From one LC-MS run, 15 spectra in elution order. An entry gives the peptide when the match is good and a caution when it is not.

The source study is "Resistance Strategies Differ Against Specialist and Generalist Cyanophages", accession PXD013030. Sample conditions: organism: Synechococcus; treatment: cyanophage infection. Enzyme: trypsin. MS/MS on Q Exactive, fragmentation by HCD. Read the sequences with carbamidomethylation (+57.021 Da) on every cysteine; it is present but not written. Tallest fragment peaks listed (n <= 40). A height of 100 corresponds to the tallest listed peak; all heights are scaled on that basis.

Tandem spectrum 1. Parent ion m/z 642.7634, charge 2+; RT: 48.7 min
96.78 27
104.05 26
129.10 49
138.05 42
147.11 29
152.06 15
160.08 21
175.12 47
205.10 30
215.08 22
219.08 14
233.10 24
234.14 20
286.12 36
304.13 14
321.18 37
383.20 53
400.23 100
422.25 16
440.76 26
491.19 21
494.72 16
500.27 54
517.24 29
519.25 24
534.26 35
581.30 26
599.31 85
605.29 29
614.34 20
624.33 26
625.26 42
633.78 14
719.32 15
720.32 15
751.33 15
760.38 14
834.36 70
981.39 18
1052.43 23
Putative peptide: MTAM(+15.99)NN(+0.98)ASDNAK [0.70] / MTAM(+15.99)N(+0.98)NASDNAK [0.30]
Fragment assignments (first sequence):
96.78 27 n/a
104.05 26 M immonium
129.10 49 y1-H2O
138.05 42 n/a
147.11 29 y1
152.06 15 n/a
160.08 21 n/a
175.12 47 n/a
205.10 30 a2
215.08 22 b2-H2O
219.08 14 n/a
233.10 24 b2
234.14 20 n/a
286.12 36 b3-H2O
304.13 14 b3
321.18 37 n/a
383.20 53 n/a
400.23 100 n/a
422.25 16 n/a
440.76 26 n/a
491.19 21 y9++
494.72 16 n/a
500.27 54 n/a
517.24 29 n/a
519.25 24 n/a
534.26 35 y5
581.30 26 n/a
599.31 85 n/a
605.29 29 y6
614.34 20 n/a
624.33 26 n/a
625.26 42 n/a
633.78 14 n/a
719.32 15 n/a
720.32 15 y7
751.33 15 n/a
760.38 14 n/a
834.36 70 y8
981.39 18 y9
1052.43 23 y10

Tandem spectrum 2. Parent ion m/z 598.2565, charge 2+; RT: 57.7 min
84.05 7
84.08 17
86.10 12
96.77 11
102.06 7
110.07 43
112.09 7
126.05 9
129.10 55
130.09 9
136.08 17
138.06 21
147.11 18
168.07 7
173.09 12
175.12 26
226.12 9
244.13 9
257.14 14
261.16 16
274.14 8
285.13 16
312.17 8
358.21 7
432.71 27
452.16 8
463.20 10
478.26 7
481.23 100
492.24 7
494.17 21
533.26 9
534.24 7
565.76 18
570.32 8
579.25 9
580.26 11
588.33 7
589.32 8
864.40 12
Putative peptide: HFNM(+15.99)GAMENK as its M+1 isotope [0.50] / HFNMGAM(+15.99)ENK as its M+1 isotope [0.15] / other [0.35]
Fragment assignments (first sequence):
84.05 7 E-H2O immonium
84.08 17 K-NH3 immonium
86.10 12 n/a
96.77 11 n/a
102.06 7 E immonium
110.07 43 H immonium
112.09 7 n/a
126.05 9 n/a
129.10 55 y1-H2O
130.09 9 y1-NH3
136.08 17 n/a
138.06 21 n/a
147.11 18 y1
168.07 7 n/a
173.09 12 n/a
175.12 26 n/a
226.12 9 n/a
244.13 9 y2-NH3
257.14 14 a2
261.16 16 y2
274.14 8 n/a
285.13 16 b2
312.17 8 n/a
358.21 7 n/a
432.71 27 n/a
452.16 8 n/a
463.20 10 n/a
478.26 7 n/a
481.23 100 n/a
492.24 7 n/a
494.17 21 n/a
533.26 9 n/a
534.24 7 n/a
565.76 18 precursor-CH4SO++
570.32 8 n/a
579.25 9 n/a
580.26 11 n/a
588.33 7 n/a
589.32 8 n/a
864.40 12 n/a

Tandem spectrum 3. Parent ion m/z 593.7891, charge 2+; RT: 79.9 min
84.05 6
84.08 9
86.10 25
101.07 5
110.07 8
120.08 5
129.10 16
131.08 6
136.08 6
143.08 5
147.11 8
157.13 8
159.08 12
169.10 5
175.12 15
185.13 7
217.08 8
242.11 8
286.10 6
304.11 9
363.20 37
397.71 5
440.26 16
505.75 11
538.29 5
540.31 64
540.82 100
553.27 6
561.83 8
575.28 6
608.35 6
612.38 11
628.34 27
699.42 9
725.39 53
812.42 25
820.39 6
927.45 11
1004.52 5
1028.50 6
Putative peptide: no confident match

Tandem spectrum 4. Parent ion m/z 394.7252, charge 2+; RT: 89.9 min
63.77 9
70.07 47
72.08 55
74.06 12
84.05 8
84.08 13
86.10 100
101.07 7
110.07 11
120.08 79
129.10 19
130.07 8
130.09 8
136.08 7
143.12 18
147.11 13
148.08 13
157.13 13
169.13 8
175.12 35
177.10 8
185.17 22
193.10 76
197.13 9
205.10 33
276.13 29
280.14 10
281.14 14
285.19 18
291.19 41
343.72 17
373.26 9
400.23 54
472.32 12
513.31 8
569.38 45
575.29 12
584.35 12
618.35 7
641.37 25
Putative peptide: FGAIPQR [0.98]
Modified residues: none
Matched intensity: 47%
Backbone bonds with an ion: 5 of 6
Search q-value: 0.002
Residues the ladder does not order: P5-Q6
Fragment assignments:
63.77 9 n/a
70.07 47 P immonium
72.08 55 n/a
74.06 12 n/a
84.05 8 Q-NH3 immonium
84.08 13 n/a
86.10 100 L/I immonium
101.07 7 Q immonium
110.07 11 n/a
120.08 79 F immonium
129.10 19 n/a
130.07 8 n/a
130.09 8 n/a
136.08 7 n/a
143.12 18 n/a
147.11 13 n/a
148.08 13 n/a
157.13 13 n/a
169.13 8 n/a
175.12 35 y1
177.10 8 a2
185.17 22 n/a
193.10 76 n/a
197.13 9 n/a
205.10 33 b2
276.13 29 b3
280.14 10 n/a
281.14 14 n/a
285.19 18 n/a
291.19 41 n/a
343.72 17 n/a
373.26 9 n/a
400.23 54 y3
472.32 12 n/a
513.31 8 y4
569.38 45 n/a
575.29 12 n/a
584.35 12 y5
618.35 7 n/a
641.37 25 y6

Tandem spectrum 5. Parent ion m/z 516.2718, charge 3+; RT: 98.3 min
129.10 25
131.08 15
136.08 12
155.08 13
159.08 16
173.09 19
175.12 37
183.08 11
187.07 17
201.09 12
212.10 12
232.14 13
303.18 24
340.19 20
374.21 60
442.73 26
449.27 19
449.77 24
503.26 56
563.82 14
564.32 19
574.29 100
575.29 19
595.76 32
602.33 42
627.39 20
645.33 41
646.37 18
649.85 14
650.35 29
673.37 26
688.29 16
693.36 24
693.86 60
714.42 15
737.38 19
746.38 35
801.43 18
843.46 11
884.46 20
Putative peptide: unidentified

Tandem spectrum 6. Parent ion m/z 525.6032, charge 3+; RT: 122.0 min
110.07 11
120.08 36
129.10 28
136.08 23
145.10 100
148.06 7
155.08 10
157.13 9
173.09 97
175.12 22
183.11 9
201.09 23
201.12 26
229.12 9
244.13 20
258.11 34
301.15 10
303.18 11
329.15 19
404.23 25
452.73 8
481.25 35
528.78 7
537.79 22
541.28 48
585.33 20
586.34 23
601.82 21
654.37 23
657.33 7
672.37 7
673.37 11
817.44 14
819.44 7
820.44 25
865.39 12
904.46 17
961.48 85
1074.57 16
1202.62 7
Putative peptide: no confident match

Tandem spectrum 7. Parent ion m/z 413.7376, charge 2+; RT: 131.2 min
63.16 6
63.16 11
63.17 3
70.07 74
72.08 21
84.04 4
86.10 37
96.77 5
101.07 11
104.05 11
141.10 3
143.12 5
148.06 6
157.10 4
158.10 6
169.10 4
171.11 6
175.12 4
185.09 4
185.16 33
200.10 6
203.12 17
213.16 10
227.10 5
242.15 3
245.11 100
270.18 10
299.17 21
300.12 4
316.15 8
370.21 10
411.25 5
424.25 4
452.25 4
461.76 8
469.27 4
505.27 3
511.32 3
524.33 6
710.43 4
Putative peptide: LQLVGAPE [0.95]
Modified residues: none
Matched intensity: 68%
Backbone bonds with an ion: 4 of 7
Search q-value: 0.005
Residues the ladder does not order: L1-Q2, L3-G5
Fragment assignments:
63.16 6 n/a
63.16 11 n/a
63.17 3 n/a
70.07 74 P immonium
72.08 21 V immonium
84.04 4 E-H2O immonium
86.10 37 L/I immonium
96.77 5 n/a
101.07 11 Q immonium
104.05 11 n/a
141.10 3 int AP-CO
143.12 5 n/a
148.06 6 y1
157.10 4 int VG
158.10 6 n/a
169.10 4 int AP
171.11 6 n/a
175.12 4 n/a
185.09 4 n/a
185.16 33 int LV-CO
200.10 6 n/a
203.12 17 n/a
213.16 10 int LV
227.10 5 y2-H2O
242.15 3 b2
245.11 100 y2
270.18 10 int LVG
299.17 21 n/a
300.12 4 n/a
316.15 8 y3
370.21 10 n/a
411.25 5 n/a
424.25 4 n/a
452.25 4 n/a
461.76 8 n/a
469.27 4 n/a
505.27 3 n/a
511.32 3 b5
524.33 6 n/a
710.43 4 n/a

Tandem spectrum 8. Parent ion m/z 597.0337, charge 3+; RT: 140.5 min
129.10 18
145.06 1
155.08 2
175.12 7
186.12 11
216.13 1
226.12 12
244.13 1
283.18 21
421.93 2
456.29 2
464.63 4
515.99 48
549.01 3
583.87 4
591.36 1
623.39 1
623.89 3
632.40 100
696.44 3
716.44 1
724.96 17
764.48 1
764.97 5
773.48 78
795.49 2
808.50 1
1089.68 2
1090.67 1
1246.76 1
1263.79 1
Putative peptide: not identified

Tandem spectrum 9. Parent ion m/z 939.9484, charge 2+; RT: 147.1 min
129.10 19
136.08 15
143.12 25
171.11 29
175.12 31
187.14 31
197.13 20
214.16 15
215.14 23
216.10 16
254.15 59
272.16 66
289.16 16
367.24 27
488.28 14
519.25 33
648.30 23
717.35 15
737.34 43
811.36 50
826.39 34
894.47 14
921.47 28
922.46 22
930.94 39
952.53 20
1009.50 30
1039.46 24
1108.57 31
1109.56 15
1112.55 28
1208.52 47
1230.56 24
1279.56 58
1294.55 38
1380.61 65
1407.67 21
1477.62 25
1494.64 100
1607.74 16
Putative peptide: no confident match

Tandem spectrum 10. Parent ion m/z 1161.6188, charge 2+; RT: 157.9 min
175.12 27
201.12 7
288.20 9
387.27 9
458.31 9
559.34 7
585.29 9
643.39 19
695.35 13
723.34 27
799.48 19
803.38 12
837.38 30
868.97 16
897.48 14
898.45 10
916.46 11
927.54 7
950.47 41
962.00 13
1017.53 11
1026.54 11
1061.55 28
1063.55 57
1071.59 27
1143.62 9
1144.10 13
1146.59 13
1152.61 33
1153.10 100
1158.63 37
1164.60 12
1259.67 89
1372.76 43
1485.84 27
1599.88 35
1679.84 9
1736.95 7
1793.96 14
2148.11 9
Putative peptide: no peptide assigned

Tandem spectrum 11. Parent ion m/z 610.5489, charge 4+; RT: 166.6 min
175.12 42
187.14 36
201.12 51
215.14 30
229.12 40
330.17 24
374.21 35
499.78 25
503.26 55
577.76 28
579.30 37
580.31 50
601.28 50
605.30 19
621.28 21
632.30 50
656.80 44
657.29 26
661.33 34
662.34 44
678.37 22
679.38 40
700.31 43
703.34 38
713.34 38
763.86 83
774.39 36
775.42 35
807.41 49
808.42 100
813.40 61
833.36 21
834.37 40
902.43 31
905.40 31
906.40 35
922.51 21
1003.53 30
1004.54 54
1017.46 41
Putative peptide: IDIEDGGIVTIASHDGAAAEEAQR as its M+1 isotope [0.99]
Modified residues: none
Matched intensity: 48%
Backbone bonds with an ion: 15 of 23
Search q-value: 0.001
Residues the ladder does not order: I1-D2, I3-G7, G16-A18, A22-Q23
Fragment assignments:
175.12 42 y1
187.14 36 int TI-CO
201.12 51 a2
215.14 30 int TI
229.12 40 b2
330.17 24 n/a
374.21 35 y3
499.78 25 n/a
503.26 55 y4
577.76 28 y11++
579.30 37 n/a
580.31 50 n/a
601.28 50 n/a
605.30 19 n/a
621.28 21 y12++
632.30 50 y5
656.80 44 y13++
657.29 26 n/a
661.33 34 n/a
662.34 44 n/a
678.37 22 n/a
679.38 40 n/a
700.31 43 b7
703.34 38 y6
713.34 38 y14++
763.86 83 y15++
774.39 36 n/a
775.42 35 n/a
807.41 49 n/a
808.42 100 n/a
813.40 61 b8
833.36 21 n/a
834.37 40 n/a
902.43 31 y9
905.40 31 n/a
906.40 35 n/a
922.51 21 n/a
1003.53 30 n/a
1004.54 54 n/a
1017.46 41 y10

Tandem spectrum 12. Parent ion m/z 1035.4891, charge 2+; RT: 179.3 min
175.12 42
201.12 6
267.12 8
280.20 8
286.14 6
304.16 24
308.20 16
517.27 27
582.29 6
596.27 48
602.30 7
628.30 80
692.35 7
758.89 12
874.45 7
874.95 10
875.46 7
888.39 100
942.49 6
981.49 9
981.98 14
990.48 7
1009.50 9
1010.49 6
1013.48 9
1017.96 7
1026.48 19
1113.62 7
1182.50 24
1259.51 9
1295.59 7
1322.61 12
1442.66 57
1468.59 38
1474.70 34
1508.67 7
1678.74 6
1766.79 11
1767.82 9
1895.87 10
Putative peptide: GREGIDFLPLTCDYEER [0.90]
Modified residues: only the fixed ones
Matched intensity: 49%
Backbone bonds with an ion: 6 of 16
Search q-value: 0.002
Residues the ladder does not order: G1-D6, P9-D13, Y14-E15
Fragment assignments:
175.12 42 y1
201.12 6 n/a
267.12 8 n/a
280.20 8 n/a
286.14 6 int GID
304.16 24 y2
308.20 16 n/a
517.27 27 n/a
582.29 6 n/a
596.27 48 y4
602.30 7 n/a
628.30 80 b6
692.35 7 n/a
758.89 12 n/a
874.45 7 n/a
874.95 10 n/a
875.46 7 n/a
888.39 100 n/a
942.49 6 n/a
981.49 9 n/a
981.98 14 n/a
990.48 7 n/a
1009.50 9 n/a
1010.49 6 n/a
1013.48 9 n/a
1017.96 7 n/a
1026.48 19 precursor-H2O++
1113.62 7 n/a
1182.50 24 y9
1259.51 9 n/a
1295.59 7 y10
1322.61 12 n/a
1442.66 57 y11
1468.59 38 n/a
1474.70 34 b13
1508.67 7 n/a
1678.74 6 n/a
1766.79 11 b15
1767.82 9 n/a
1895.87 10 b16

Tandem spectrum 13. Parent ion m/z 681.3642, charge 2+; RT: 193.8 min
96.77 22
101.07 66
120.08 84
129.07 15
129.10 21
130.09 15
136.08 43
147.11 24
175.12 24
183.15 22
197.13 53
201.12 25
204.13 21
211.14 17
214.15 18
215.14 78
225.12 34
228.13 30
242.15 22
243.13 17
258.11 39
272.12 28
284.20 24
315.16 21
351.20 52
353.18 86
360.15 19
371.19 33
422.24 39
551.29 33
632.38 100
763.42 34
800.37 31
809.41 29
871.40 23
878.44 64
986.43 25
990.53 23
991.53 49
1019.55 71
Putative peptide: N(+0.98)GVAPITLFDASR [0.30] / LQELM(+15.99)ITGIGDR [0.10] / other [0.60]
Fragment assignments (first sequence):
96.77 22 n/a
101.07 66 n/a
120.08 84 F immonium
129.07 15 n/a
129.10 21 n/a
130.09 15 n/a
136.08 43 n/a
147.11 24 n/a
175.12 24 y1
183.15 22 n/a
197.13 53 n/a
201.12 25 n/a
204.13 21 n/a
211.14 17 n/a
214.15 18 n/a
215.14 78 n/a
225.12 34 n/a
228.13 30 n/a
242.15 22 n/a
243.13 17 n/a
258.11 39 n/a
272.12 28 b3
284.20 24 n/a
315.16 21 n/a
351.20 52 n/a
353.18 86 n/a
360.15 19 n/a
371.19 33 n/a
422.24 39 n/a
551.29 33 n/a
632.38 100 n/a
763.42 34 n/a
800.37 31 n/a
809.41 29 y7
871.40 23 n/a
878.44 64 n/a
986.43 25 n/a
990.53 23 n/a
991.53 49 n/a
1019.55 71 y9

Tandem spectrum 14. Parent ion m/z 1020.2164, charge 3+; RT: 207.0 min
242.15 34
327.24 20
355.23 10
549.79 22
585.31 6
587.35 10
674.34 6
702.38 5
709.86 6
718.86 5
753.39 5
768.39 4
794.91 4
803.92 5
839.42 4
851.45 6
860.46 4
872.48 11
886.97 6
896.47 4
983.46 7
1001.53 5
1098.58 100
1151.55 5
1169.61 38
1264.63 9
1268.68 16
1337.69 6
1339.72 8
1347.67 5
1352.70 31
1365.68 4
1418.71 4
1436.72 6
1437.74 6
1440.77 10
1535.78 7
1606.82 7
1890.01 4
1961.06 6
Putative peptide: AIGLPLYAAEGHGSPAITAVAPEGIDAE(+14.02)ALR(+14.02) [0.25] / AIGLPLYAAEGHGSPAITAVAPEGID(+14.02)AE(+14.02)ALR [0.10] / other [0.65]
Fragment assignments (first sequence):
242.15 34 b3
327.24 20 a4
355.23 10 b4
549.79 22 y10++
585.31 6 y11++
587.35 10 y5
674.34 6 n/a
702.38 5 y6
709.86 6 n/a
718.86 5 n/a
753.39 5 b16++
768.39 4 n/a
794.91 4 n/a
803.92 5 n/a
839.42 4 n/a
851.45 6 b18-H2O++
860.46 4 b18++
872.48 11 y8
886.97 6 b19-H2O++
896.47 4 y18-NH3++
983.46 7 n/a
1001.53 5 y9
1098.58 100 y10
1151.55 5 n/a
1169.61 38 y11
1264.63 9 n/a
1268.68 16 y12
1337.69 6 b14
1339.72 8 y13
1347.67 5 n/a
1352.70 31 y27++
1365.68 4 n/a
1418.71 4 n/a
1436.72 6 n/a
1437.74 6 n/a
1440.77 10 y14
1535.78 7 n/a
1606.82 7 n/a
1890.01 4 b20
1961.06 6 b21

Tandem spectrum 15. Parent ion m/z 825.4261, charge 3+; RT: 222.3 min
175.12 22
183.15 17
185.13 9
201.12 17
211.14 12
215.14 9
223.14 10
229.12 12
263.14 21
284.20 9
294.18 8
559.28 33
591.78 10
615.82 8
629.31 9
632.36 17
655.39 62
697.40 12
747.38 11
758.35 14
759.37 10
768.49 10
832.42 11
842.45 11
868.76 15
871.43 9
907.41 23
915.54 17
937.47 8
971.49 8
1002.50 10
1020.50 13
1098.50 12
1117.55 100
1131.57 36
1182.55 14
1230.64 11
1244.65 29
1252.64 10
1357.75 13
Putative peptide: KFEAIDQIDAILPLCDGVMVAR [0.90]
Modified residues: only the fixed ones
Matched intensity: 58%
Backbone bonds with an ion: 9 of 21
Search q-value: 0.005
Residues the ladder does not order: K1-Q7, I8-A10, G17-A21
Fragment assignments:
175.12 22 y1
183.15 17 int LP-CO
185.13 9 int AI
201.12 17 int ID-CO
211.14 12 int LP
215.14 9 n/a
223.14 10 n/a
229.12 12 int ID
263.14 21 n/a
284.20 9 n/a
294.18 8 n/a
559.28 33 y10++
591.78 10 n/a
615.82 8 y11++
629.31 9 n/a
632.36 17 y6
655.39 62 n/a
697.40 12 n/a
747.38 11 y7
758.35 14 n/a
759.37 10 n/a
768.49 10 n/a
832.42 11 b7
842.45 11 n/a
868.76 15 n/a
871.43 9 n/a
907.41 23 y8
915.54 17 n/a
937.47 8 n/a
971.49 8 n/a
1002.50 10 y9-H2O
1020.50 13 y9
1098.50 12 n/a
1117.55 100 y10
1131.57 36 b10
1182.55 14 n/a
1230.64 11 y11
1244.65 29 b11
1252.64 10 n/a
1357.75 13 b12